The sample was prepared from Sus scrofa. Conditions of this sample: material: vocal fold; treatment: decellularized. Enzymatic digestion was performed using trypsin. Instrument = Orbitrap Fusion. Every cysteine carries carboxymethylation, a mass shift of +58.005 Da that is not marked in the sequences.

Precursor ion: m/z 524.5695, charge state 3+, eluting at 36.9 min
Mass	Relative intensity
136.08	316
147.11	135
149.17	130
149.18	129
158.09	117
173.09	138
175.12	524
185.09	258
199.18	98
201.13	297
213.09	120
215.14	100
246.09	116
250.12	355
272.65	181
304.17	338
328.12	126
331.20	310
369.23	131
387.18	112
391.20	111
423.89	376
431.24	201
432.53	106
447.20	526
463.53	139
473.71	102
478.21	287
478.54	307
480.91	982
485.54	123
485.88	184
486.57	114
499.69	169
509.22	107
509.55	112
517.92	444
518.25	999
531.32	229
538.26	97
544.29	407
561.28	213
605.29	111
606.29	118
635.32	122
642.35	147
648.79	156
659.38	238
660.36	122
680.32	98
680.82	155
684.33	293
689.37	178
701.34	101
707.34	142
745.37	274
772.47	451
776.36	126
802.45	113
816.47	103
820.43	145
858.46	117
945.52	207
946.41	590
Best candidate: DPDAVKPEDWDER
P(correct): 0.90
Other possibilities: none found
Chemical formula: C67H98N18O26
Error: -2.1 ppm
Backbone bonds with an ion: 6 of 12
Order not fixed by the main ion series: D1-P2, A4-K6, P7-D9, W10-D11
Explained peaks: 158.09 -> y1-NH3, 175.12 -> y1, 185.09 -> a2, 213.09 -> b2, 304.17 -> y2, 328.12 -> b3, 473.71 -> y7++, 605.29 -> y4, 680.32 -> y11++, 680.82 -> y11++ iso1, 946.41 -> y7